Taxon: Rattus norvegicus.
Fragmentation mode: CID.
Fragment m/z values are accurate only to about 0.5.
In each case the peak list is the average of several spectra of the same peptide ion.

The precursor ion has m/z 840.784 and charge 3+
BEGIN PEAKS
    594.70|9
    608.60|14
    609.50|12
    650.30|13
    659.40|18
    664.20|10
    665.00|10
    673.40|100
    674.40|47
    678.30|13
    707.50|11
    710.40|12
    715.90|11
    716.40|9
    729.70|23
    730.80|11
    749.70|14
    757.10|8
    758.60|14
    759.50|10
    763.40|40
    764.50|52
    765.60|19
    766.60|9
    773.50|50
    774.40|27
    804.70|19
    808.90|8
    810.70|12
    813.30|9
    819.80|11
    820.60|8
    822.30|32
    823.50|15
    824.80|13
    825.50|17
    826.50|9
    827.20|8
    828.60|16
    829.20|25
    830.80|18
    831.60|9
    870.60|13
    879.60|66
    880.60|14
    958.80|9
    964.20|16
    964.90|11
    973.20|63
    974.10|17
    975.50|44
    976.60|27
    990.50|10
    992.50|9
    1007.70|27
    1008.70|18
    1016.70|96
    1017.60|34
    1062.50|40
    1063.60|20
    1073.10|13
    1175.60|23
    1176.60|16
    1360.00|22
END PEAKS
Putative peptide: AADPTFAM(ox)GLAISNGLVLIGTGTSVK
Confidence in the match: possible, 60%
Next best: other (possible, 40%)
Matched peaks:
BEGIN PEAKS
    594.70|9 none
    608.60|14 none
    609.50|12 none
    650.30|13 none
    659.40|18 none
    664.20|10 none
    665.00|10 none
    673.40|100 y14++
    674.40|47 none
    678.30|13 none
    707.50|11 none
    710.40|12 none
    715.90|11 none
    716.40|9 none
    729.70|23 none
    730.80|11 none
    749.70|14 none
    757.10|8 none
    758.60|14 none
    759.50|10 none
    763.40|40 none
    764.50|52 none
    765.60|19 none
    766.60|9 none
    773.50|50 none
    774.40|27 none
    804.70|19 none
    808.90|8 none
    810.70|12 none
    813.30|9 none
    819.80|11 none
    820.60|8 none
    822.30|32 y17++
    823.50|15 none
    824.80|13 none
    825.50|17 none
    826.50|9 none
    827.20|8 none
    828.60|16 none
    829.20|25 none
    830.80|18 none
    831.60|9 none
    870.60|13 none
    879.60|66 none
    880.60|14 none
    958.80|9 none
    964.20|16 none
    964.90|11 none
    973.20|63 none
    974.10|17 none
    975.50|44 none
    976.60|27 none
    990.50|10 none
    992.50|9 none
    1007.70|27 none
    1008.70|18 none
    1016.70|96 none
    1017.60|34 none
    1062.50|40 b11+
    1063.60|20 b11+ isotope
    1073.10|13 none
    1175.60|23 b12+
    1176.60|16 b12+ isotope
    1360.00|22 none
END PEAKS